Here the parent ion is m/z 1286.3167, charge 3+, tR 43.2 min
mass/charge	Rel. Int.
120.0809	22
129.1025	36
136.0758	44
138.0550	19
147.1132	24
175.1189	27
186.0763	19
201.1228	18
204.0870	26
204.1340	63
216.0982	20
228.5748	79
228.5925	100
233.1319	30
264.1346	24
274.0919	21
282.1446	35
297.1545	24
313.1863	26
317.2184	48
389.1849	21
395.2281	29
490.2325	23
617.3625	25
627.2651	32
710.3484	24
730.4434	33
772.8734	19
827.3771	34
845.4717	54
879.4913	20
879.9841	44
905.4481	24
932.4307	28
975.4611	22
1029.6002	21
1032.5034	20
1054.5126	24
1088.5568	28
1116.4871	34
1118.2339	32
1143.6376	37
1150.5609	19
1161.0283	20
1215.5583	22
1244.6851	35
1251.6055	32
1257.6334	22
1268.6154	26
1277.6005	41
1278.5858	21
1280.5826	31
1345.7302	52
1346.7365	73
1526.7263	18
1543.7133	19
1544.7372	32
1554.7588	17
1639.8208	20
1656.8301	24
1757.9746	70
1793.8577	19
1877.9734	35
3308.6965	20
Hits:
  M(+15.99)IQTPDADLDVTNIIQADEPTTLTTNALDLNSVLGK (fairly high)
Molecular formula: C164H274N42O62S
Backbone bonds with an ion: 16 of 35
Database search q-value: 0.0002
Protein: Aminoacyl tRNA synthase complex-interacting multifunctional protein 2 (AIMP2, Q13155)
Location: 79-114
Measured neutral mass: 3855.928 Da
Peak identities: 1346.7365 is y13 isotope, 1757.9746 is y17, 204.1340 is y2, 845.4717 is y8, 1345.7302 is y13, 317.2184 is y3, 1143.6376 is y11, 129.1025 is y1-18, 1244.6851 is y12, 1116.4871 is b10, 730.4434 is y7, 627.2651 is internal PDADLD, 233.1319 is a2, 313.1863 is internal IQA, 617.3625 is y6, 147.1132 is y1, 1656.8301 is b15, 490.2325 is b4, 1215.5583 is b11, 1029.6002 is y10, 389.1849 is b3, 879.4913 is y17^2+

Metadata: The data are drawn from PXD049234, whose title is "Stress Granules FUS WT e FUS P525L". The sample was prepared from Homo sapiens. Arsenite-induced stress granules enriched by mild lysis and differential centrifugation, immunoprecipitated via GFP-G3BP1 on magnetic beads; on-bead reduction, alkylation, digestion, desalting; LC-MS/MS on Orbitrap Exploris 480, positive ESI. The sample: material: stress granule immunoprecipitate; genotype: FUS P525L; treatment: anti-GFP pull-down (GFP-G3BP1); stress: sodium arsenite 0.5 mM. For digestion, trypsin was used. Spectra from Orbitrap Exploris 480, fragmentation method HCD.